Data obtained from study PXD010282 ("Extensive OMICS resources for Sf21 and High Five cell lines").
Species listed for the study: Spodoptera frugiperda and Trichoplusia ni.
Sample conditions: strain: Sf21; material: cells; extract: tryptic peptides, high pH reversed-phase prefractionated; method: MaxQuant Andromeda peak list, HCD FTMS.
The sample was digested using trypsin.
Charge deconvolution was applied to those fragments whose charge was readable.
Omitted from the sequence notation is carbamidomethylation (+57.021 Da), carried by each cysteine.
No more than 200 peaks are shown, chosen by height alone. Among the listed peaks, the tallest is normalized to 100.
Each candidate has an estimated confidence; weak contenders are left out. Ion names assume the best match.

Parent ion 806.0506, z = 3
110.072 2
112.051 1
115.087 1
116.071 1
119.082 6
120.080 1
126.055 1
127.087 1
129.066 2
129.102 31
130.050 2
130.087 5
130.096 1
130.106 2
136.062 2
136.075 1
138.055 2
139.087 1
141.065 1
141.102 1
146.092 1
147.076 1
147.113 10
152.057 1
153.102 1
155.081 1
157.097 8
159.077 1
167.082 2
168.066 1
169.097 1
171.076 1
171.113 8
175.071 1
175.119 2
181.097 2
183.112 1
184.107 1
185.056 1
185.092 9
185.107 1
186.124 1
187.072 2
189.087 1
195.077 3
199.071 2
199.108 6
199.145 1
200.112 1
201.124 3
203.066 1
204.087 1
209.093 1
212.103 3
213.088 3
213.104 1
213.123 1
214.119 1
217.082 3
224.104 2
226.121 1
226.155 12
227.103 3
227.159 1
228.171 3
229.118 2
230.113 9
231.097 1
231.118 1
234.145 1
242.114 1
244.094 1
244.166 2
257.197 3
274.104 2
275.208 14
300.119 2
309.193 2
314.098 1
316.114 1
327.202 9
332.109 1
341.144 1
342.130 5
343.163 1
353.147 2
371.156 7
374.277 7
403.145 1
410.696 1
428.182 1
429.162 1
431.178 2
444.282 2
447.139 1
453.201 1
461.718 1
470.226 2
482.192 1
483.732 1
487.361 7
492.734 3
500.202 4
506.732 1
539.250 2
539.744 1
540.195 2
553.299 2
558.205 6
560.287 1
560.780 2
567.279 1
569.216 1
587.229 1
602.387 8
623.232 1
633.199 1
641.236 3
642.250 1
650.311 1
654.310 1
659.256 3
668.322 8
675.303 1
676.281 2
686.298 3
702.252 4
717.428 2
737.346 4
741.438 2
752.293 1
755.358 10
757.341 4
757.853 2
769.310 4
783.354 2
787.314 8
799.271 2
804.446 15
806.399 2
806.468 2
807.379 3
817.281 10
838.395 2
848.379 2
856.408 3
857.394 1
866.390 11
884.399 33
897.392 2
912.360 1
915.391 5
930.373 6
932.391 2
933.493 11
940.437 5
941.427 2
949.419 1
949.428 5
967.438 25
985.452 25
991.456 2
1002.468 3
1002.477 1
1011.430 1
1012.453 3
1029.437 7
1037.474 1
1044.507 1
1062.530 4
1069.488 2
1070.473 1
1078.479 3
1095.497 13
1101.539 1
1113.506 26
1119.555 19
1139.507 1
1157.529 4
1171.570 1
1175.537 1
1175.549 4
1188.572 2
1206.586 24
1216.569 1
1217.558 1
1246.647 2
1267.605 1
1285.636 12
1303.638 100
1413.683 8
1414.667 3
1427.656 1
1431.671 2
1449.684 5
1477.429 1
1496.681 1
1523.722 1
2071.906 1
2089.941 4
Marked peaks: none
Rank 1: no reliable match